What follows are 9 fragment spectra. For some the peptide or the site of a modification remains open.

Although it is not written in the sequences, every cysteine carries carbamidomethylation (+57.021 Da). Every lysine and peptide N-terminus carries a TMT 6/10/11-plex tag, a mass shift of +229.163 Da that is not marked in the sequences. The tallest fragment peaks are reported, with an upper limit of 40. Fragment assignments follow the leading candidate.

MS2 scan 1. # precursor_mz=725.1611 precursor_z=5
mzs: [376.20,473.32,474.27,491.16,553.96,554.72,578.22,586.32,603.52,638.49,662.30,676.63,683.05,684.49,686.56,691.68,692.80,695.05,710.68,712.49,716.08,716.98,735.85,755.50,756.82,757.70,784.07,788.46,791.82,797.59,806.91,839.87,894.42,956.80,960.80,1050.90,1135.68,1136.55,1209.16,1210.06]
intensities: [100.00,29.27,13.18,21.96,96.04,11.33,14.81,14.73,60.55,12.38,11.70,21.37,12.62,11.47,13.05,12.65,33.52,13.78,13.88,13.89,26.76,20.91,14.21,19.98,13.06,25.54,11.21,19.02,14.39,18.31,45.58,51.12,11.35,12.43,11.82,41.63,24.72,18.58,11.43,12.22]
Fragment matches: none made
Suggested sequence: no confident match

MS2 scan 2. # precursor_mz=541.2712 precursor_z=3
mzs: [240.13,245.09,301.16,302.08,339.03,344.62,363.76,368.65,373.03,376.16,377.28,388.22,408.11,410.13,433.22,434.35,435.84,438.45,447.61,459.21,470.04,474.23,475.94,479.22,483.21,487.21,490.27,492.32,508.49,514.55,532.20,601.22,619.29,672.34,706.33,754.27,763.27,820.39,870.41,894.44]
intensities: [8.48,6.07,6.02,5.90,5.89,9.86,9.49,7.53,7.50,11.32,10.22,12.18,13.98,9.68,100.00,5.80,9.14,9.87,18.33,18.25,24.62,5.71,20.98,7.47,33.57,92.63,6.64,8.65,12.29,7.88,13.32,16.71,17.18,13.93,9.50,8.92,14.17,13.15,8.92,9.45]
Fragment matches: {"y1 +K": 376.16, "y2 +G": 433.22, "y3 +V": 532.20, "b2 +TG": 388.22, "b3 +V": 487.21, "y4-H3PO4": 601.22, "y4-H3PO4++": 301.16, "y5-H3PO4": 672.34, "b6-H3PO4": 754.27, "a3": 459.21, "precursor-H3PO4+++": 508.49, "y2 13C": 434.35}
Suggested sequence: TGVPS(+79.97)TAS(+79.97)VGK (leaning) or TGVPST(+79.97)AS(+79.97)VGK (doubtful) or TGVPS(+79.97)T(+79.97)ASVGK (doubtful)
Same sequence; the site is what is uncertain.

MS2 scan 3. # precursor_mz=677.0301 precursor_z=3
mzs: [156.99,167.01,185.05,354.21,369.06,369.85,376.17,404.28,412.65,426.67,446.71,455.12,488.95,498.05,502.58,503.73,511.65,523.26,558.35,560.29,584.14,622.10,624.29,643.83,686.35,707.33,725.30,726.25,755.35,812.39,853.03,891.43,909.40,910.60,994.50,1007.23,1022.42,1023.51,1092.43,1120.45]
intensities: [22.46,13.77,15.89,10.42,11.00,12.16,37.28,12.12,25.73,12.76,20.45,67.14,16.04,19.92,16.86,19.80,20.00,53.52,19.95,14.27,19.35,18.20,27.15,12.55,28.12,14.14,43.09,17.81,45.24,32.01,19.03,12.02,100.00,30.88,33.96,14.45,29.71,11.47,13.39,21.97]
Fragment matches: {"y1 +K": 376.17, "y2 +F": 523.26, "y3 +T": 624.29, "y4 +T": 725.30, "y5 +S": 812.39, "y6 +P": 909.40, "y7 +L": 1022.42, "b4": 558.35, "b5 +Q": 686.35, "b8 +S(+79.97)PG": 1007.23, "b9 +L": 1120.45, "y4-H2O": 707.33, "y6-H2O": 891.43, "b6-H3PO4": 755.35, "b7-H3PO4++": 426.67, "b10-H3PO4++": 560.29, "b11-H2O++": 643.83, "b8-H3PO4++ or y6++": 455.12, "b9-H3PO4++ or y7++": 511.65, "y4 13C": 726.25, "y6 13C": 910.60, "y7 13C": 1023.51}
Suggested sequence: ASIGQS(+79.97)PGLPSTTFK (confident)

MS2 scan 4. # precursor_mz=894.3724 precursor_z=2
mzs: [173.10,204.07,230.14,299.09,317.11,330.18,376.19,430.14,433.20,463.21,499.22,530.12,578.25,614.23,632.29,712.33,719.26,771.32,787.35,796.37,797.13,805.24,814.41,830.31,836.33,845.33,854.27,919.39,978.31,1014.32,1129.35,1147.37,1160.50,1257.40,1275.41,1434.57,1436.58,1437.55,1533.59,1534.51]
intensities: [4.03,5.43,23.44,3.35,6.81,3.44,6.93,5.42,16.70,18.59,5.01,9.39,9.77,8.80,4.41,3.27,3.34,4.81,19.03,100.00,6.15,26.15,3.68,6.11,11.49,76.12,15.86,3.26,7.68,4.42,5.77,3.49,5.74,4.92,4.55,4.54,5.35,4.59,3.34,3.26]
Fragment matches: {"y1 +K": 376.19, "y2 +S": 463.21, "y3 +D": 578.25, "b1 +S": 317.11, "b2 +L": 430.14, "b4 +S(+79.97)D": 712.33, "y7-H3PO4": 978.31, "b3-H3PO4": 499.22, "b4-H3PO4": 614.23, "b6-H3PO4": 830.31, "a5": 771.32, "y7-H2O++ or y7-NH3++": 530.12, "precursor-H3PO4++": 845.33}
Suggested sequence: SLS(+79.97)DSES(+79.97)DDSK (leaning) or SLS(+79.97)DS(+79.97)ESDDSK (doubtful) or SLSDS(+79.97)ES(+79.97)DDSK (doubtful)
Same sequence; the site is what is uncertain.

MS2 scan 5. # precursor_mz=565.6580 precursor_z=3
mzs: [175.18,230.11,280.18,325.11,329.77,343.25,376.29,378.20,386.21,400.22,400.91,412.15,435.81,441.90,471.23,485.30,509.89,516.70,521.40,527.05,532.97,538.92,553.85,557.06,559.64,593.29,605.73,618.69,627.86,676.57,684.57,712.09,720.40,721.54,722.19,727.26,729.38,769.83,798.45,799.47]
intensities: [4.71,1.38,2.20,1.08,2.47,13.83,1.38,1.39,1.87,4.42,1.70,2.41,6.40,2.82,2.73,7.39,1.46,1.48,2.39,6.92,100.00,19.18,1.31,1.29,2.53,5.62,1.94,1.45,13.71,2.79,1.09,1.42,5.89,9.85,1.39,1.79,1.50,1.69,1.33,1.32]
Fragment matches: {"y1 +R": 175.18, "y3 +PA": 343.25, "b4++": 435.81, "b5++ +V": 485.30, "b7++ +TD": 593.29, "y4-H3PO4": 412.15, "y8-H3PO4": 798.45, "b8-H3PO4++": 627.86, "b9-H3PO4++": 676.57, "precursor-H3PO4+++": 532.97}
Suggested sequence: KVLAVTDS(+79.97)PAR (confident)

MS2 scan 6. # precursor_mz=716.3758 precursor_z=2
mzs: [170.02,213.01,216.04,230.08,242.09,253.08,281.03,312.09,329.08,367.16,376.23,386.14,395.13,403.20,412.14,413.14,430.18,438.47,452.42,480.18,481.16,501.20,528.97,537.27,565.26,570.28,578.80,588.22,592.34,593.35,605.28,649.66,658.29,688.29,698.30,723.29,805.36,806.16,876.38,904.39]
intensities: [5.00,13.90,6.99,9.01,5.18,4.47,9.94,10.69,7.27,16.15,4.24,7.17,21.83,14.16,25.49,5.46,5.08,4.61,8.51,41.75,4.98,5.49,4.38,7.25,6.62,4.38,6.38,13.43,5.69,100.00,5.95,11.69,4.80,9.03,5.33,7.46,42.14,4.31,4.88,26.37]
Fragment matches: {"b1 +H": 367.16, "b2 +L": 480.18, "b3 +I": 593.35, "b5 +PD": 805.36, "b5++": 403.20, "b6 +V": 904.39, "y2-H2O": 242.09, "y3-H3PO4": 329.08, "y4-H3PO4": 430.18, "a3": 565.26, "b2 13C": 481.16, "b5 13C": 806.16}
Suggested sequence: HLIPDVTS(+79.97)QL (leaning) or HLIPDVT(+79.97)SQL (doubtful)
Same sequence; the site is what is uncertain.

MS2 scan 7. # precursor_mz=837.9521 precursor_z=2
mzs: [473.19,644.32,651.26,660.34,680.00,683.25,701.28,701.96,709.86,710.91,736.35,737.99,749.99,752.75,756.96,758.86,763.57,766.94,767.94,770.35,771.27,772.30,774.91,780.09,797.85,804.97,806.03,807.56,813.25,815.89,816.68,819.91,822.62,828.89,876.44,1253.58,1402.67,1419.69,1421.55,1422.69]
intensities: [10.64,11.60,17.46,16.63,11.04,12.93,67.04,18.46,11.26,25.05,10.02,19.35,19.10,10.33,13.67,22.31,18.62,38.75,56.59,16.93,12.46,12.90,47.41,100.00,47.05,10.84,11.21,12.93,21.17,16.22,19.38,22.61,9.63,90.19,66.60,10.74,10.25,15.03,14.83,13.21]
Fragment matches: {"y6": 701.28, "b2 +GK": 644.32, "b3 +Y": 807.56, "y7-H3PO4": 770.35, "b4-H3PO4": 876.44, "b7-H2O": 1253.58, "b9-H3PO4": 1402.67, "b9-H3PO4++": 701.96, "precursor-H2O++": 828.89}
Suggested sequence: GKYS(+79.97)PTVQTR (confident)

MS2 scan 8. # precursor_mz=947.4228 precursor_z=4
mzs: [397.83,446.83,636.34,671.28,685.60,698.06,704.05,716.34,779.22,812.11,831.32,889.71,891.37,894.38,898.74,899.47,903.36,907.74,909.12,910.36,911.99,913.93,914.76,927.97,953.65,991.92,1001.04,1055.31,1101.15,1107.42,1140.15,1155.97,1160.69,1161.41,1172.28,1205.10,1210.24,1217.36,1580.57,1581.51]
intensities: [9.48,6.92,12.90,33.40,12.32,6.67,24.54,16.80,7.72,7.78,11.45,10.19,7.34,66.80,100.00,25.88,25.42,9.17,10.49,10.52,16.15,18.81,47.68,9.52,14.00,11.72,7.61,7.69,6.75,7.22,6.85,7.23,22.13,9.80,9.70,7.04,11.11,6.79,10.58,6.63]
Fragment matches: none made
Suggested sequence: no confident match

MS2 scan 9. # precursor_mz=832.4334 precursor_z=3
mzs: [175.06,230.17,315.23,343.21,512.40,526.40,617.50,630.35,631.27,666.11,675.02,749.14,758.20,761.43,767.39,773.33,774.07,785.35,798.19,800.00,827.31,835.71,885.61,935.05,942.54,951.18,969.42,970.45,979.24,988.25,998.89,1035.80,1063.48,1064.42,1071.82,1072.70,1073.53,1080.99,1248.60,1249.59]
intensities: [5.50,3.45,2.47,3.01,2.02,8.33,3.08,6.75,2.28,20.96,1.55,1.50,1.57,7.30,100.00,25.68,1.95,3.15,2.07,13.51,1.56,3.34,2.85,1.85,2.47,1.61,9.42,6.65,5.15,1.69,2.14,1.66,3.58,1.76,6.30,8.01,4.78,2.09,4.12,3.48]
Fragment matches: none made
Suggested sequence: no peptide assigned

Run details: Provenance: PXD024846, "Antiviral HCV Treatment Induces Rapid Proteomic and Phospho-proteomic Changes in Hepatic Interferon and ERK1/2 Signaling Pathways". The biological source of the sample is Homo sapiens. Lysates reduced, alkylated, methanol/chloroform precipitated, LysC/trypsin digested, TMT10plex labelled, pooled; Fe-NTA phosphopeptide enrichment; nanoLC C18 Orbitrap, SPS-MS3 (HCD) and a second HCD-MS2 ion-trap analysis. What were the spectra measured on? Orbitrap Fusion. Fragment tolerance: 0.5 m/z.